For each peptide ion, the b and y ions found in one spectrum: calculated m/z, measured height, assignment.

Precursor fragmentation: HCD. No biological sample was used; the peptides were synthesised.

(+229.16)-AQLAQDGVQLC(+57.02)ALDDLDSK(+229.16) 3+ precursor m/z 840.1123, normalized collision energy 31
- 301.207=8.00 [b(1)]
- 376.276=60.01 [y(1)]
- 429.266=13.00 [b(2)]
- 463.308=83.01 [y(2)]
- 542.350=28.00 [b(3)]
- 578.335=77.98 [y(3)]
- 613.387=52.98 [b(4)]
- 633.316=3.00 [y(9) 2+]
- 689.858=3.00 [y(10) 2+]
- 691.419=40.99 [y(4)]
- 741.446=36.01 [b(5)]
- 806.446=58.98 [y(5)]
- 831.932=4.00 [y(13) 2+]
- 856.473=36.01 [b(6)]
- 913.494=87.99 [b(7)]
- 921.473=100.00 [y(6)]
- 1012.562=91.99 [b(8)]
- 1034.557=52.00 [y(7)]
- 1105.594=37.99 [y(8)]
- 1140.621=56.98 [b(9)]
- 1253.705=29.00 [b(10)]
- 1265.625=37.99 [y(9)]
- 1378.708=18.99 [y(10)]
- 1413.736=5.00 [b(11)]
- 1506.767=6.00 [y(11)]

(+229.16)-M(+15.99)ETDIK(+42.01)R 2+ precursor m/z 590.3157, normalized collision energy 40
- 175.119=100.00 [y(1)]
- 345.224=10.00 [y(2)]
- 458.309=83.01 [y(3)]
- 573.336=12.00 [y(4)]
- 674.383=9.00 [y(5)]
- 722.323=7.00 [b(4)]
- 803.426=10.00 [y(6)]

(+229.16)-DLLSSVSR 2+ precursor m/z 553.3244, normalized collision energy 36
- 175.119=97.02 [y(1)]
- 262.151=13.00 [y(2)]
- 345.197=77.00 [b(1)]
- 361.219=5.00 [y(3)]
- 448.251=9.00 [y(4)]
- 458.281=54.00 [b(2)]
- 535.283=30.00 [y(5)]
- 571.365=50.00 [b(3)]
- 648.367=35.01 [y(6)]
- 658.397=47.00 [b(4)]
- 745.429=95.02 [b(5)]
- 761.452=100.00 [y(7)]
- 844.498=33.01 [b(6)]
- 931.530=31.01 [b(7)]

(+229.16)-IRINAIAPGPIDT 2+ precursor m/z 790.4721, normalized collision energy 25
- 235.092=2.00 [y(2)]
- 343.254=3.00 [b(1)]
- 445.229=12.00 [y(4)]
- 455.805=2.00 [b(6) 2+]
- 491.324=12.00 [b(7) 2+]
- 499.355=2.00 [b(2)]
- 502.251=3.00 [y(5)]
- 539.850=6.00 [b(8) 2+]
- 568.361=12.00 [b(9) 2+]
- 599.304=85.99 [y(6)]
- 616.887=6.00 [b(10) 2+]
- 670.341=22.00 [y(7)]
- 673.430=46.00 [b(11) 2+]
- 726.482=2.00 [b(4)]
- 730.943=100.00 [b(12) 2+]
- 797.519=2.00 [b(5)]
- 910.604=15.00 [b(6)]
- 981.641=50.98 [b(7)]
- 1135.715=5.00 [b(9)]

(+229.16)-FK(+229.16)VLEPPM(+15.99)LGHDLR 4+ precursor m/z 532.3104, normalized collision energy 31
- 175.119=4.00 [y(1)]
- 270.648=7.00 [y(4) 2+]
- 288.203=32.01 [y(2)]
- 299.159=7.00 [y(5) 2+]
- 355.701=5.00 [y(6) 2+]
- 367.752=2.00 [b(2) 2+]
- 403.230=5.00 [y(3)]
- 417.286=11.00 [b(3) 2+]
- 473.828=17.00 [b(4) 2+]
- 477.745=2.00 [y(8) 2+]
- 526.271=11.00 [y(9) 2+]
- 538.349=100.00 [b(5) 2+]
- 540.289=11.00 [y(4)]
- 575.337=1.00 [b(11) 3+]
- 586.876=28.00 [b(6) 2+]
- 597.310=27.00 [y(5)]
- 613.680=15.00 [b(12) 3+]
- 635.402=2.00 [b(7) 2+]
- 651.374=1.00 [b(13) 3+]
- 708.920=14.00 [b(8) 2+]
- 710.394=22.00 [y(6)]
- 765.462=2.00 [b(9) 2+]
- 793.973=3.00 [b(10) 2+]
- 857.430=4.00 [y(7)]
- 954.483=4.00 [y(8)]
- 1051.535=1.00 [y(9)]
- 1075.692=4.00 [b(5)]

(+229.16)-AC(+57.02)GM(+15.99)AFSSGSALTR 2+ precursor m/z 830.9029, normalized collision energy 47
- 175.119=100.00 [y(1)]
- 276.167=17.00 [y(2)]
- 301.207=68.99 [b(1)]
- 389.251=7.00 [y(3)]
- 460.288=16.00 [y(4)]
- 461.238=28.00 [b(2)]
- 518.259=38.99 [b(3)]
- 547.320=5.00 [y(5)]
- 604.341=22.00 [y(6)]
- 665.295=8.00 [b(4)]
- 691.373=14.00 [y(7)]
- 736.332=7.00 [b(5)]
- 778.405=7.00 [y(8)]
- 883.400=2.00 [b(6)]
- 925.474=5.00 [y(9)]
- 996.511=14.00 [y(10)]

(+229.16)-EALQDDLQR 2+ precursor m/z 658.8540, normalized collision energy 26
- 175.119=39.99 [y(1)]
- 359.213=20.00 [b(1)]
- 416.262=100.00 [y(3)]
- 531.289=60.01 [y(4)]
- 786.419=60.01 [b(5)]
- 901.446=60.01 [b(6)]

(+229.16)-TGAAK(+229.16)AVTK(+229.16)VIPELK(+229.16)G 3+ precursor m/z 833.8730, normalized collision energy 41
- 331.218=11.00 [b(1)]
- 388.239=4.00 [b(2)]
- 433.297=21.00 [y(2)]
- 444.289=7.00 [b(5) 2+]
- 459.276=10.00 [b(3)]
- 479.808=12.00 [b(6) 2+]
- 529.342=8.00 [b(7) 2+]
- 530.314=8.00 [b(4)]
- 546.381=30.00 [y(3)]
- 671.447=8.00 [y(8) 2+]
- 675.424=4.00 [y(4)]
- 721.971=5.00 [y(9) 2+]
- 758.495=52.98 [b(9) 2+]
- 772.477=100.00 [y(5)]
- 808.029=46.00 [b(10) 2+]
- 864.571=24.00 [b(11) 2+]
- 885.561=21.00 [y(6)]
- 887.571=16.00 [b(5)]
- 958.609=15.00 [b(6)]
- 977.619=5.00 [b(13) 2+]
- 1057.677=10.00 [b(7)]
- 1085.201=5.00 [y(15) 2+]
- 1158.725=6.00 [b(8)]
- 1442.935=5.00 [y(9)]

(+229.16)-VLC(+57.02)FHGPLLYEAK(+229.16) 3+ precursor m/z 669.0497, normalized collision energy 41
- 329.239=36.01 [b(1)]
- 376.276=48.00 [y(1)]
- 442.323=43.99 [b(2)]
- 443.744=40.99 [b(5) 2+]
- 447.313=64.99 [y(2)]
- 472.255=64.01 [b(6) 2+]
- 520.781=17.00 [b(7) 2+]
- 576.355=50.98 [y(3)]
- 602.353=100.00 [b(3)]
- 633.865=2.00 [b(9) 2+]
- 739.419=75.00 [y(4)]
- 749.422=77.98 [b(4)]
- 852.503=28.00 [y(5)]
- 886.481=14.00 [b(5)]
- 943.502=11.00 [b(6)]
- 965.587=8.00 [y(6)]
- 1062.640=8.00 [y(7)]
- 1119.661=8.00 [y(8)]